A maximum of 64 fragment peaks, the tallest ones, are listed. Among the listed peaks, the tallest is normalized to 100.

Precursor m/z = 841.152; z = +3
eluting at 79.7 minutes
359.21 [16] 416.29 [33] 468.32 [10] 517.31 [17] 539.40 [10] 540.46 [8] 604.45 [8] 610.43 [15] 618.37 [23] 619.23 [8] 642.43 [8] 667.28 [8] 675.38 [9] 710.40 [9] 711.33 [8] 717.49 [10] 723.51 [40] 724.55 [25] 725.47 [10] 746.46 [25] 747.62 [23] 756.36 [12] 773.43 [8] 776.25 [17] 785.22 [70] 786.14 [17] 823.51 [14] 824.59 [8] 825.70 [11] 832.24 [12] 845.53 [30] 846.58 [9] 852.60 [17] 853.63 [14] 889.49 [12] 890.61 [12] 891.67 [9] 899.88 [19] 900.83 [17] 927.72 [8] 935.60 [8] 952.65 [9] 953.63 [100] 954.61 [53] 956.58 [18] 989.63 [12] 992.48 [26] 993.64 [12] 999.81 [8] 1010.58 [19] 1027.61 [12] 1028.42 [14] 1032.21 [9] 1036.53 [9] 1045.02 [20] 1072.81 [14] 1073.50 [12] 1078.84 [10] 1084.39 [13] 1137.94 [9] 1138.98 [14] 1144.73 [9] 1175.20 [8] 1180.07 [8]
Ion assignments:
* 359.21 = y3
* 416.29 = y4
* 517.31 = y5
* 618.37 = y6
* 746.46 = y7
* 845.53 = y8
* 785.22 = y16^2
* 956.58 = y19^2
* 1027.61 = y21^2
* 1084.39 = y22^2
* 468.32 = b5
* 539.40 = b6
* 610.43 = b7
* 723.51 = b8
* 852.60 = b9
* 953.63 = b10
* 1010.58 = b11
* 952.65 = b20^2
* 1138.98 = b24^2
* 935.60 = b10-18
* 773.43 = b17-18^2
* 619.23 = y6 13C
* 846.58 = y8 13C
* 954.61 = b10 13C
Best candidate: AALVLAALETGPASLANLVQTTGLAR
Match probability: 99%
Modified residues: none; Formula: C111H193N31O35; Share of listed intensity explained: 54%; Bond coverage: 15 of 25; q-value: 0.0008; From protein: IclR family transcriptional regulator (H641_02409, U1FDU8); Protein's organism: Cutibacterium granulosum; Neutral mass: 2520.434 Da; Order not fixed by the main ion series: A1-V4, P12-L18, A25-R26

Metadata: The sample comes from Cutibacterium granulosum DSM 20700. The digest was prepared with trypsin. Note that the data were acquired on Orbitrap Fusion Lumos with CID fragmentation. MS2 resolution: low (0.5 m/z tolerance).